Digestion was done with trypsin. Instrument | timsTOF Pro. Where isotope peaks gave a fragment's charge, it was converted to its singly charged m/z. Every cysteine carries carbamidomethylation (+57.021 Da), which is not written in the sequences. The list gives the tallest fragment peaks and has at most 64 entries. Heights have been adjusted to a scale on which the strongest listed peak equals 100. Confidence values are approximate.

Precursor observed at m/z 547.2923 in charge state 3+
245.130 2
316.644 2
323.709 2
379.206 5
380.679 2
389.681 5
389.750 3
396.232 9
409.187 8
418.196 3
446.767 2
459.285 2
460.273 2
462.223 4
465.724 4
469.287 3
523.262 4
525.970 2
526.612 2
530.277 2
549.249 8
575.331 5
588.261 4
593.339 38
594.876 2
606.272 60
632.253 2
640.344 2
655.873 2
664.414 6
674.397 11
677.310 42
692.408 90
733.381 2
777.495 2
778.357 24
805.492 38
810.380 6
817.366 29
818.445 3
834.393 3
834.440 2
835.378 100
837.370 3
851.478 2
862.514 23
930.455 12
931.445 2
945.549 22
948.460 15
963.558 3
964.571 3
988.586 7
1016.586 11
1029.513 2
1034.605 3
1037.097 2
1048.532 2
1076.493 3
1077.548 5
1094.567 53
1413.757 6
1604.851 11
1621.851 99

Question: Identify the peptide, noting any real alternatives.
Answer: AHGLK[hydroxyisobutyryl]VLGTAGSEEGK, 90%

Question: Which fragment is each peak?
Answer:
835.378  y9
692.408  b6
606.272  y6
677.310  y7
593.339  b5
805.492  b7
817.366  y9-H2O
778.357  y8
862.514  b8
945.549  b9-H2O
948.460  y10
930.455  y10-H2O
674.397  b6-H2O
1016.586  b10-H2O
409.187  y9-H2O++
549.249  y5
1413.757  y14-H2O
664.414  a6
389.681  y8++
575.331  b5-H2O
379.206  b4
588.261  y6-H2O
462.223  y4
418.196  y9++
1034.605  b10
963.558  b9
1029.513  y11-H2O
380.679  y8-H2O++
777.495  a7

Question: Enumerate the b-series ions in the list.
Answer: b4, b5, b6, b7, b8, b9 and b10.